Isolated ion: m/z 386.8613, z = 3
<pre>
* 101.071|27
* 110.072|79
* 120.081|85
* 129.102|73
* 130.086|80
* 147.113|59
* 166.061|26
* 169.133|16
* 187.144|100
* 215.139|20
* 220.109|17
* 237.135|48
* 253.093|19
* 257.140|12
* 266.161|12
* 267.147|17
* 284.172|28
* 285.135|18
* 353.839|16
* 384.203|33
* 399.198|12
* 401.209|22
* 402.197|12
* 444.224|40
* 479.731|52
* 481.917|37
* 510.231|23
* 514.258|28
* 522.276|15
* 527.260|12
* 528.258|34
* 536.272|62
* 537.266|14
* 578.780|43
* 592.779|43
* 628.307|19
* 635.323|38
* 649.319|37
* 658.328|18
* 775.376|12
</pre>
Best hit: VHFFTQDHK
Estimated confidence: 99%
Next best: none
Mods: none; Elemental formula: C54H75N15O14; Monoisotopic mass: 1157.5618 Da; Precursor error: +0.2 ppm; Intensity explained: 47%; Bond coverage: 8 of 8; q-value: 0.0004; Protein match: Protein phosphatase 1A (Ppm1a, P49443); Location: 157-165; Order not shown by the fragments: none
Identified fragments:
<pre>
* 101.071|27 <Q immonium>
* 110.072|79 <H immonium>
* 120.081|85 <F immonium>
* 129.102|73 <y1-H2O>
* 130.086|80 <y1-NH3>
* 147.113|59 <y1>
* 166.061|26 <none>
* 169.133|16 <none>
* 187.144|100 <none>
* 215.139|20 <none>
* 220.109|17 <none>
* 237.135|48 <b2>
* 253.093|19 <none>
* 257.140|12 <none>
* 266.161|12 <y2-H2O>
* 267.147|17 <y2-NH3>
* 284.172|28 <y2>
* 285.135|18 <none>
* 353.839|16 <y8³⁺>
* 384.203|33 <b3>
* 399.198|12 <y3>
* 401.209|22 <none>
* 402.197|12 <none>
* 444.224|40 <none>
* 479.731|52 <none>
* 481.917|37 <none>
* 510.231|23 <y4-NH3>
* 514.258|28 <none>
* 522.276|15 <none>
* 527.260|12 <y4>
* 528.258|34 <none>
* 536.272|62 <none>
* 537.266|14 <none>
* 578.780|43 <none>
* 592.779|43 <none>
* 628.307|19 <y5>
* 635.323|38 <none>
* 649.319|37 <none>
* 658.328|18 <none>
* 775.376|12 <y6>
</pre>

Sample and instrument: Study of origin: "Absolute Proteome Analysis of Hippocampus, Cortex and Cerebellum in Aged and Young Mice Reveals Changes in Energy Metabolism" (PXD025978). The sample was obtained from Mus musculus. Recorded for this sample: strain: C57BL/10J; extract: SDS lysate, MED FASP LysC and trypsin digest. The peptides result from digestion with trypsin. Run on Q Exactive HF, fragmented with HCD.